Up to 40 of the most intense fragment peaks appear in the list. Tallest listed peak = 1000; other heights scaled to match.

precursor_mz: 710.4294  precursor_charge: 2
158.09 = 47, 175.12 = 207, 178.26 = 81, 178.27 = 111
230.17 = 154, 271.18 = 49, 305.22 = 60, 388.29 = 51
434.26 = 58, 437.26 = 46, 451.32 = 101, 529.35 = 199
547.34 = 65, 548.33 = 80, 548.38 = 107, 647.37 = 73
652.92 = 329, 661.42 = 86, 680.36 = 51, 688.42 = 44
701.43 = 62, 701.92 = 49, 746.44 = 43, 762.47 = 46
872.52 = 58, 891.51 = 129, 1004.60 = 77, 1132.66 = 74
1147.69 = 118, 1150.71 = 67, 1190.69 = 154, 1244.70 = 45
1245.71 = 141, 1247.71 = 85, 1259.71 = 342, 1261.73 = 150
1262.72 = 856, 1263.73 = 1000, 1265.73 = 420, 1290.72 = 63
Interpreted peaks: y1+ +R at 175.12, y4+ +LQL at 529.35, y7+ +LTE at 872.52, y8++ +K[+304.2071] at 652.92, b2+ +DK[+304.2071] at 548.33, b3+ +L at 661.42, b4+ +T at 762.47, b5+ +E at 891.51, b6+ +L at 1004.60, b7+ +Q at 1132.66, y1-NH3+ at 158.09, y2-NH3+ at 271.18, b5-H2O++ at 437.26, p-H2O++ at 701.43, p-NH3++ at 701.92, intact tag at 305.22
Sequence: DK[+304.2071]LTELQLR (0.99)
Mods: a TMTpro tag on K2
Molecular formula: C56[13C]7H111N15[15N]2O19
Calculated mass: 1418.8418 Da
Precursor error: +1.7 ppm
Share of listed intensity explained: 27%
Cleavages seen: 8 of 8
Protein match: Transmembrane emp24 domain-containing protein 4 (Tmed4, Q8R1V4)
Protein positions: 151-159
Taxon: Mus musculus
Neutral mass: 1418.844 Da

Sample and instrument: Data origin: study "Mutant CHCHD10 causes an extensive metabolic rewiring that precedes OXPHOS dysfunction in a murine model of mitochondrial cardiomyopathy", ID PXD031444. Species of origin: Mus musculus. Sample conditions: material: heart. The protease here was trypsin. Fragmentation was carried out by HCD, with Orbitrap Fusion Lumos as the instrument.